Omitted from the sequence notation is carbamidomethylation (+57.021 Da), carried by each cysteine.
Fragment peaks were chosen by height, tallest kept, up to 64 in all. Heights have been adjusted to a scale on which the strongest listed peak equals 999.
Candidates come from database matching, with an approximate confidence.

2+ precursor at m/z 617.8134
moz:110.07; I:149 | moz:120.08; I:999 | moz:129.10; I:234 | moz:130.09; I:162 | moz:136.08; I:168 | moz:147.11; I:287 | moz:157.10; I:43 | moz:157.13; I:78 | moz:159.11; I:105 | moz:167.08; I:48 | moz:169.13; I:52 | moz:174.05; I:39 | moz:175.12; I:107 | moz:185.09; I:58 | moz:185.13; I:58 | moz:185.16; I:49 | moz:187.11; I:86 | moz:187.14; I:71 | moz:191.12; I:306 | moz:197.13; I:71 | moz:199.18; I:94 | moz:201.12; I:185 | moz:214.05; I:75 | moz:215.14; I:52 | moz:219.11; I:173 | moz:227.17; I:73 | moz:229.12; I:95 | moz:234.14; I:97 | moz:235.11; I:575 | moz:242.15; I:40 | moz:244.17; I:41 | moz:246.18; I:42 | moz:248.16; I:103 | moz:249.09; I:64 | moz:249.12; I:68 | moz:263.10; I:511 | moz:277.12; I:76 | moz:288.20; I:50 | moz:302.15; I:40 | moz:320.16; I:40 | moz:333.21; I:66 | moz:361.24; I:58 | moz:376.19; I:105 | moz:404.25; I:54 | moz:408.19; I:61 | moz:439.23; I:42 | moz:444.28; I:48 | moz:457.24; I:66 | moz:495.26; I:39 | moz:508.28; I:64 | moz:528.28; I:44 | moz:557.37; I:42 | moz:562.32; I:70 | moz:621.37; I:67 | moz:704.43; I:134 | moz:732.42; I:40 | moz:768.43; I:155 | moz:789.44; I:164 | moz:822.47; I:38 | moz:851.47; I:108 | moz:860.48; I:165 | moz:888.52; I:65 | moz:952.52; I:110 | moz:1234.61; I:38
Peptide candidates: {"FATM[+15.9949]FLM[+15.9949]LTK": 0.99}
Mods: oxidation on M4 and oxidation on M7
Calculated monoisotopic mass: 1233.6138 Da
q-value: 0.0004
Neutral mass: 1233.612 Da
Peak assignments: {"imm(F)": 120.08, "y1-H2O": 129.10, "y1-NH3": 130.09, "y1": 147.11, "a2": 191.12, "b2": 219.11, "y2": 248.16, "b3-H2O": 302.15, "b3": 320.16, "y3": 361.24, "internal M[+15.9949]FL": 408.19, "y4-CH4SO": 444.28, "y4": 508.28, "y5-CH4SO": 557.37, "y5": 621.37, "y6-CH4SO": 704.43, "y6": 768.43, "y7-CH4SO": 851.47, "y8-CH4SO": 952.52, "precursor": 1234.61}

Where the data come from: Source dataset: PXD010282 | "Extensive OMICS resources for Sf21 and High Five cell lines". The study's record names Spodoptera frugiperda and Trichoplusia ni. Sample details: strain: Sf21; material: cells; extract: tryptic peptides, high pH reversed-phase prefractionated; method: MaxQuant Andromeda peak list, HCD FTMS. Proteins were cut into peptides with trypsin. The peak lists were processed by MaxQuant, which moves fragments of known charge to their 1+ m/z.